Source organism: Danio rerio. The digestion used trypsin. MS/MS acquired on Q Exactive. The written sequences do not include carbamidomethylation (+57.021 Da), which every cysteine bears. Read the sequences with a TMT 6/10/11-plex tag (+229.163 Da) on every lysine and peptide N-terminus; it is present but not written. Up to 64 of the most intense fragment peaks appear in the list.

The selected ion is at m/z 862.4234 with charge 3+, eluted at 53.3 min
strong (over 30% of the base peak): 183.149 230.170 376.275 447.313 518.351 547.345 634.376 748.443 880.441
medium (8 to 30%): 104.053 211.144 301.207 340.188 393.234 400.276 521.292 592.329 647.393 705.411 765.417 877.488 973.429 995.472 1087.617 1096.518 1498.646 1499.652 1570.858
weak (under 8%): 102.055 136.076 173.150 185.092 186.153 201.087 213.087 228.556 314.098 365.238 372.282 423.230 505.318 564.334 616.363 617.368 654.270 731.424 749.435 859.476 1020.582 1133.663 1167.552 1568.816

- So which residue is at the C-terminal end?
  That is lysine (K).

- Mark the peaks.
  y1 +K 376.275
y2 +A 447.313
y3 +A 518.351
y4 +E 647.393
y5 +T 748.443
y6 +E 877.488
y8 +PI 1087.617
b1 +A 301.207
b2 +V 400.276
b3 +F 547.345
b4 +S 634.376
b5 +M 765.417
b6 +D 880.441
b7 +D 995.472
b8 +T 1096.518
b9 +A 1167.552
b12 +ESD 1498.646
y6-H2O 859.476
b4-H2O 616.363
a2 372.282
PI-CO internal 183.149
DP-CO internal 185.092
AE internal 201.087
PI internal 211.144
DP internal 213.087
PIE internal 340.188
imm(E) 102.055
imm(M) 104.053
tag ion 230.170
b12+i 1499.652

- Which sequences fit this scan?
  AVFSMDDTAESDPIETEAAK
Est. probability: 0.99
Looks chimeric with: YQAITATLEEK [z=2] - y2 505.318, b2 521.292, b3 592.329, b4 705.411, y7 1020.582, y8 1133.663